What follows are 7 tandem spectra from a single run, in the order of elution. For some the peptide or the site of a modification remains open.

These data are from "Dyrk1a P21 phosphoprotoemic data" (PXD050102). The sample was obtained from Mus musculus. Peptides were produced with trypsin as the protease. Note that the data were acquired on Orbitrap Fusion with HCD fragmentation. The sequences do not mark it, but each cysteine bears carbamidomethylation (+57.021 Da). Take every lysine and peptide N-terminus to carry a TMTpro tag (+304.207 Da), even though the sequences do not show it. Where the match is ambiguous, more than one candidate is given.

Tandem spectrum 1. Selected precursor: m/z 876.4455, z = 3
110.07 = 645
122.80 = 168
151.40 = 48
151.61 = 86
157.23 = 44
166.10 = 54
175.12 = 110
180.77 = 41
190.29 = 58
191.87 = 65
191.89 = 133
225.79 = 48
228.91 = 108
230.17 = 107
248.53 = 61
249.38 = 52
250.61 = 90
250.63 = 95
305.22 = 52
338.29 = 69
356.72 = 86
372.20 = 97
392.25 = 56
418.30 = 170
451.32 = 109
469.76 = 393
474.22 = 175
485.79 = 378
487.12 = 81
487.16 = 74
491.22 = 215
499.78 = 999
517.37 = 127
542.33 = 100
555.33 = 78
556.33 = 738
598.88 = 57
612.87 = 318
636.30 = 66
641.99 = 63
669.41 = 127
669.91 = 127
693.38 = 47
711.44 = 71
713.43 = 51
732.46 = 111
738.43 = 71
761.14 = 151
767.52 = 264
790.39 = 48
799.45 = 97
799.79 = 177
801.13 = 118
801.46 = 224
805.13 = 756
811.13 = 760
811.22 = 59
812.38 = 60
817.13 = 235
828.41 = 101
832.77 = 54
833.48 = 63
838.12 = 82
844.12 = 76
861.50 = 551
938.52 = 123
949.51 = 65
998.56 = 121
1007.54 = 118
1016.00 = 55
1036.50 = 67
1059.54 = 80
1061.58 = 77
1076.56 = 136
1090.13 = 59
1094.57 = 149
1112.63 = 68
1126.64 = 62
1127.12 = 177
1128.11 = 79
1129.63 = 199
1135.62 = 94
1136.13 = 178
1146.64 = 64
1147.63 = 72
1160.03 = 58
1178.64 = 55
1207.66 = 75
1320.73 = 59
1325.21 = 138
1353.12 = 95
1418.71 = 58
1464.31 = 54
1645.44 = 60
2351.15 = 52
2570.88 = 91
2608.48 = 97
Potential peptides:
1) LVSQEHLLLSS[+79.9663]PEALRQS[+79.9663]R	95%
Backbone bonds with an ion: 10 of 18
Annotation: 499.78 b6^2+, 556.33 b7^2+, 110.07 immonium H, 861.50 b5, 469.76 y8-H3PO4^2+, 612.87 b8^2+, 418.30 b1, 517.37 b2, 669.91 b9^2+ isotope, 669.41 b9^2+, 938.52 y8-H3PO4, 998.56 b6, 732.46 b4, 175.12 y1, 372.20 y3-H3PO4, 356.72 y6-H3PO4^2+, 1036.50 y8, 1418.71 y12-H3PO4, 305.22 whole tag

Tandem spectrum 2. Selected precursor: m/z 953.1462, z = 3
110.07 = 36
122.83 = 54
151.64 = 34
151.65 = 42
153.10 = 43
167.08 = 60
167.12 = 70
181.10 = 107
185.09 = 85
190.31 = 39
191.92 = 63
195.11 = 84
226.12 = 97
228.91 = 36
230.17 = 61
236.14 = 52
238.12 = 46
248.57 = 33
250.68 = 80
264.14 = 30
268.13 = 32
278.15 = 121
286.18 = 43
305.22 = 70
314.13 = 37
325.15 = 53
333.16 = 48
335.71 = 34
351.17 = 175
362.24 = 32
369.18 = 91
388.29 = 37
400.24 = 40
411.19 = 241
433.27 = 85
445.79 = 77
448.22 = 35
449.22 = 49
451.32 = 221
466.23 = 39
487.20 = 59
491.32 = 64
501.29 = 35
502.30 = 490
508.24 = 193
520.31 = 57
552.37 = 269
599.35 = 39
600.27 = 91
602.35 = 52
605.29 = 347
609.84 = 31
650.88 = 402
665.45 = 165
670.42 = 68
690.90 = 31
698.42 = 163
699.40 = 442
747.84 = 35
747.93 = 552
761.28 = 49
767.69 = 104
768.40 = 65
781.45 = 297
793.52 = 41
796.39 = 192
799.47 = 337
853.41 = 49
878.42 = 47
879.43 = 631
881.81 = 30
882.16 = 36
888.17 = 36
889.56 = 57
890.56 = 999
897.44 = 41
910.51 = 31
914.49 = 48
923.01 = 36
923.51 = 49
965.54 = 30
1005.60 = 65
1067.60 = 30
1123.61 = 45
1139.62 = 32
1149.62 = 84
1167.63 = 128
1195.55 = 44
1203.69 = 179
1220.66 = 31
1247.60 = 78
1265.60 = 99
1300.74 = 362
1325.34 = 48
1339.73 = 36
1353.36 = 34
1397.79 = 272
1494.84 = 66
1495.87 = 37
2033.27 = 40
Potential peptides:
1) GAS[+79.9663]PVTPS[+79.9663]TTPPPPTDPQLTK	50%
2) GAS[+79.9663]PVTPSTT[+79.9663]PPPPTDPQLTK	30%
3) GAS[+79.9663]PVTPST[+79.9663]TPPPPTDPQLTK	20%
The doubt is over which residue is modified.
Annotation for the leading candidate: 890.56 y5, 879.43 b6-H2O, 747.93 y11^2+, 502.30 b3-H3PO4, 699.40 y10^2+, 650.88 y9^2+, 1300.74 y9, 605.29 PPPPTD internal, 799.47 b6-H3PO4, 1397.79 y10, 552.37 y2, 411.19 PPTD internal, 451.32 y1, 508.24 PPPTD internal, 796.39 b5, 1203.69 y8, 665.45 y3, 698.42 b5-H3PO4, 1265.60 b10-H3PO4, 226.12 PQ internal, 600.27 b3, 433.27 b2, 195.11 PP internal, 445.79 y5^2+, 305.22 whole tag, 167.12 PP-CO internal, 1494.84 y11, 768.40 a5, 1005.60 y6, 602.35 y8^2+, 793.52 y4, 897.44 b6, 599.35 b4-H3PO4, 314.13 PTD internal, 362.24 b1

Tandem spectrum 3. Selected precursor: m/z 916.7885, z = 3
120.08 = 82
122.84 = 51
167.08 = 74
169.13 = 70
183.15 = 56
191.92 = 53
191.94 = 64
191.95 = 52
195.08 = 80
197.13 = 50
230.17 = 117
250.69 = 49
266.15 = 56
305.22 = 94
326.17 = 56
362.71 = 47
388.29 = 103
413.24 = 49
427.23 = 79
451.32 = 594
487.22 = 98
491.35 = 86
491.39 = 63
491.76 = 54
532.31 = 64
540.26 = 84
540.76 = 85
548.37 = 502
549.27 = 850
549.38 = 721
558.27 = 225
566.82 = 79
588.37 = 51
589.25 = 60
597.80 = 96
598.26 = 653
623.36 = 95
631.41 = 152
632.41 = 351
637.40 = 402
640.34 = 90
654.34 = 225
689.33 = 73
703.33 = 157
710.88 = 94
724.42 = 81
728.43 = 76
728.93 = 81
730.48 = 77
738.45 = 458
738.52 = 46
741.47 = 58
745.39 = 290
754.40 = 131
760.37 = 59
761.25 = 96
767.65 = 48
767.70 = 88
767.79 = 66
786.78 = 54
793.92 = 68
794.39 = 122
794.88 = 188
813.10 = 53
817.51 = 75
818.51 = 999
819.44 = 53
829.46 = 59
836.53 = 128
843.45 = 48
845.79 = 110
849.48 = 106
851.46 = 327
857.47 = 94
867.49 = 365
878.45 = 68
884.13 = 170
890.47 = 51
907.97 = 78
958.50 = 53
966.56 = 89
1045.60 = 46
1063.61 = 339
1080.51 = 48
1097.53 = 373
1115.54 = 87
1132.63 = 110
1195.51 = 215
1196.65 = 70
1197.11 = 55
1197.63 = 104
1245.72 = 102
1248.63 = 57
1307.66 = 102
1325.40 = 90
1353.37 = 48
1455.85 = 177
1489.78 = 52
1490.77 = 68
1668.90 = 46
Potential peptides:
1) HRGS[+79.9663]EEDPLLS[+79.9663]PVETWK	99%
Backbone bonds with an ion: 8 of 16 | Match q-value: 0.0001
Annotation: 549.27 b7-H3PO4^2+, 598.26 b7^2+, 451.32 y1, 738.45 y3, 637.40 y2, 1097.53 b7-H3PO4, 867.49 y4, 1063.61 y6, 654.34 b9-H3PO4^2+, 1195.51 b7, 1455.85 y10-H3PO4, 884.13 p-H3PO4^3+, 703.33 b9^2+, 794.39 b11-H3PO4^2+, 1132.63 y7-H3PO4, 849.48 y4-H2O, 1307.66 b9-H3PO4, 1245.72 y8-H3PO4, 597.80 b8-H3PO4^2+, 623.36 y8-H3PO4^2+, 710.88 b10-H3PO4^2+, 305.22 whole tag, 966.56 y5, 724.42 b4-H3PO4, 728.93 y10-H3PO4^2+ isotope, 566.82 y7-H3PO4^2+, 427.23 b5-H3PO4^2+, 728.43 y10-H3PO4^2+, 169.13 PV-CO internal, 532.31 y6^2+, 589.25 b7-H2O^2+, 326.17 DPL internal, 491.76 b6-H3PO4^2+, 197.13 PV internal, 362.71 b4-H3PO4^2+, 1045.60 y6-H2O

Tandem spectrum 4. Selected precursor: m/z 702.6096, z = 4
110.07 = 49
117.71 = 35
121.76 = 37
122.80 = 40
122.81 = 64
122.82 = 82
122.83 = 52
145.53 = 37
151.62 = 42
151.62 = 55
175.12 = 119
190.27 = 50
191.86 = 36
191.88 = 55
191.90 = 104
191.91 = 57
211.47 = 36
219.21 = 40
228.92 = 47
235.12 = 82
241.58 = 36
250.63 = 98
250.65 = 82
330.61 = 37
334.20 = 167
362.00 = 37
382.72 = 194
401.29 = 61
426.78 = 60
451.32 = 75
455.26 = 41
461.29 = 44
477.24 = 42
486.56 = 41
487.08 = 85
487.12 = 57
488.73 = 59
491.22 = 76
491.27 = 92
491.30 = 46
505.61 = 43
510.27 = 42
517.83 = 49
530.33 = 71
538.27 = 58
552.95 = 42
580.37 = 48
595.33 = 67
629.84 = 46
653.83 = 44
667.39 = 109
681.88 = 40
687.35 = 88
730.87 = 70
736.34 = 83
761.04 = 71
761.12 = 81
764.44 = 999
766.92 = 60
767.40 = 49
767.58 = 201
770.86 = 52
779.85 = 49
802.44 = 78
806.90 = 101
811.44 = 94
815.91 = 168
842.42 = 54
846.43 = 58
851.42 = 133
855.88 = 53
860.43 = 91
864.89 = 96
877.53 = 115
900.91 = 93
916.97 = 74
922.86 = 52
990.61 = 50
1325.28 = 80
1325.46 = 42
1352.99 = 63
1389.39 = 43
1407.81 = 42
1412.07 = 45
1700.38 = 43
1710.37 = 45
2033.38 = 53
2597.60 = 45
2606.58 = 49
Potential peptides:
1) KDS[+79.9663]LGS[+79.9663]DSSTAIIPHELIR	99%
Backbone bonds with an ion: 11 of 18 | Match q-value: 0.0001
Annotation: 764.44 y6, 382.72 y6^2+, 334.20 y5^2+, 175.12 y1, 877.53 y7, 667.39 y5, 864.89 b10-H2O^2+, 860.43 b11-H3PO4^2+, 687.35 b7-H3PO4^2+, 736.34 b7^2+, 235.12 PH internal, 916.97 b12-H3PO4^2+, 530.33 y4, 730.87 b8-H3PO4^2+, 595.33 b5^2+, 401.29 y3, 426.78 b2^2+, 770.86 b8-H2O^2+, 990.61 y8, 517.83 b4-H3PO4^2+, 779.85 b8^2+, 110.07 immonium H, 629.84 b6-H3PO4^2+, 461.29 b3-H3PO4^2+, 477.24 IPHE internal

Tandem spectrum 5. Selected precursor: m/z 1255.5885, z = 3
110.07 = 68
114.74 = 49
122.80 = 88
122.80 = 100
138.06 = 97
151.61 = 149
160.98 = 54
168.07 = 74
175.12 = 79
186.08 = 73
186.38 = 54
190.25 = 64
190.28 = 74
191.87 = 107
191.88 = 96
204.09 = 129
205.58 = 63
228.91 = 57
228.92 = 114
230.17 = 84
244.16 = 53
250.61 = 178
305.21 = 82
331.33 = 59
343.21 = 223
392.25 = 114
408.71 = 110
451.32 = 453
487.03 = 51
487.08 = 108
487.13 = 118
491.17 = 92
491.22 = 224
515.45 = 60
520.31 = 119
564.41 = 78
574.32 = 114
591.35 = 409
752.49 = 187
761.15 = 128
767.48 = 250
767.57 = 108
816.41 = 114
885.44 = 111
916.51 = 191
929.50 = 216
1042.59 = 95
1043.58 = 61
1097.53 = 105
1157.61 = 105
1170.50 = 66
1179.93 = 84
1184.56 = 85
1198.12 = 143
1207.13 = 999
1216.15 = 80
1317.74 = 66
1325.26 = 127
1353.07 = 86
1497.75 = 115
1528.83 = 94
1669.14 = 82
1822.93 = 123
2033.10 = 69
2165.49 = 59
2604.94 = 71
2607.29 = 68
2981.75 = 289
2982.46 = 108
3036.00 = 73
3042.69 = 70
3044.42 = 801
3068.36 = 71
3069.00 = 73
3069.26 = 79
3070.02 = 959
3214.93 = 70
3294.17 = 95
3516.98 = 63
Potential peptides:
1) GPDQNILDTDNSSATYTISSCDS[+79.9663]GESTLK	15%
2) GPDQNILDTDNSSATYTIS[+79.9663]SCDSGESTLK	15%
3) GPDQNILDTDNSSATY[+79.9663]TISSCDSGESTLK	10%
4) GPDQNILDTDNSSATYTISS[+79.9663]CDSGESTLK	10%
5) anything else	50%
The doubt is over which residue is modified.
Annotation for the leading candidate: 451.32 y1, 929.50 b6, 752.49 y4, 816.41 b5, 574.32 b3, 1157.61 b8, 1042.59 b7, 1353.07 y22-H2O^2+, 305.21 whole tag, 564.41 y2

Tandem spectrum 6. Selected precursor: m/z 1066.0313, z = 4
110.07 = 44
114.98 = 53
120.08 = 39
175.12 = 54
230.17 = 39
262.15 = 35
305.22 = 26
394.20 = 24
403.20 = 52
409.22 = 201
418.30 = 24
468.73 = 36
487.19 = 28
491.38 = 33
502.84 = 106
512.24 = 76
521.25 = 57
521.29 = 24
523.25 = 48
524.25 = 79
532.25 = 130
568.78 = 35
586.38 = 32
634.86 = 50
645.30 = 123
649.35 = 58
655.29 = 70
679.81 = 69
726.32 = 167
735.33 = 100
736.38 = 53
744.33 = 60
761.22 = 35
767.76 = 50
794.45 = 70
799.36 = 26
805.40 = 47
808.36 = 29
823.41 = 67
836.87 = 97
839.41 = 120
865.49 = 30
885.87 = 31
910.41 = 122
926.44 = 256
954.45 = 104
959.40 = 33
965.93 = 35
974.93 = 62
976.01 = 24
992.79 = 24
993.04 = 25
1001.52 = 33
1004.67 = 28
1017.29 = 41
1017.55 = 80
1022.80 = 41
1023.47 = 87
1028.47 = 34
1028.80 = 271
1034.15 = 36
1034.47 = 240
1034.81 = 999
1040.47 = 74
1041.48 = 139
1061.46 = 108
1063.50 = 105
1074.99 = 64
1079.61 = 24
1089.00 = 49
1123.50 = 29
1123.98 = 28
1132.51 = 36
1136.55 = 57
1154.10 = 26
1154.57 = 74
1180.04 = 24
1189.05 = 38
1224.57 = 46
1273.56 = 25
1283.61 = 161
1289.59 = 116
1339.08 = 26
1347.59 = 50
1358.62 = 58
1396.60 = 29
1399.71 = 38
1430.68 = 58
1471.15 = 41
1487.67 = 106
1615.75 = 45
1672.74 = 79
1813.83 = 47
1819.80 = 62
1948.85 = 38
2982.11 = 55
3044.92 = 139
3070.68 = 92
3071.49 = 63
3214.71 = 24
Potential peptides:
1) T[+79.9663]LHSMSWMLLCCLMSLSWVQGEQSQKK	55%
2) TLHS[+79.9663]MSWMLLCCLMSLSWVQGEQSQKK	5%
3) anything else	40%
The doubt is over which residue is modified.
Annotation for the leading candidate: 1041.48 b6, 954.45 b5, 1023.47 b6-H2O, 512.24 b6-H2O^2+, 679.81 b8^2+, 823.41 b4, 1074.99 b14^2+, 1358.62 b8, 521.25 b6^2+, 736.38 b3, 403.20 b4-H2O^2+, 805.40 b4-H2O, 110.07 immonium H, 468.73 b5-H2O^2+, 305.22 whole tag

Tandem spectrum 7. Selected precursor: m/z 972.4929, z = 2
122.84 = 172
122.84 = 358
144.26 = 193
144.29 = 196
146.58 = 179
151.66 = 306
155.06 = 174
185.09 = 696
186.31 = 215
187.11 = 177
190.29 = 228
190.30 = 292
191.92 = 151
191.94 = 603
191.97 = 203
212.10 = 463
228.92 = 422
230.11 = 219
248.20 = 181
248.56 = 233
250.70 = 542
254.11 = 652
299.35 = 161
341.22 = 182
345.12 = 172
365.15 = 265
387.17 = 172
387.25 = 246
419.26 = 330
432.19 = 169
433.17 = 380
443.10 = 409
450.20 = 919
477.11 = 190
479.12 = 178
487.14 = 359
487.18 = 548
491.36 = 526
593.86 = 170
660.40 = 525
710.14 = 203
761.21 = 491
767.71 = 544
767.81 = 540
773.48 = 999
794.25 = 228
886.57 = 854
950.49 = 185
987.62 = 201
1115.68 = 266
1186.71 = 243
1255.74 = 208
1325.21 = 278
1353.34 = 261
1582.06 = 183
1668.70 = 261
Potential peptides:
1) NLQLLTQASVECS[+79.9663]P	90%
Backbone bonds with an ion: 8 of 13 | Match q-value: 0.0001
Annotation: 773.48 b4, 886.57 b5, 185.09 y2-H3PO4, 660.40 b3, 443.10 y3, 419.26 b1, 1115.68 b7, 1186.71 b8, 1255.74 b9-H2O, 987.62 b6, 345.12 y3-H3PO4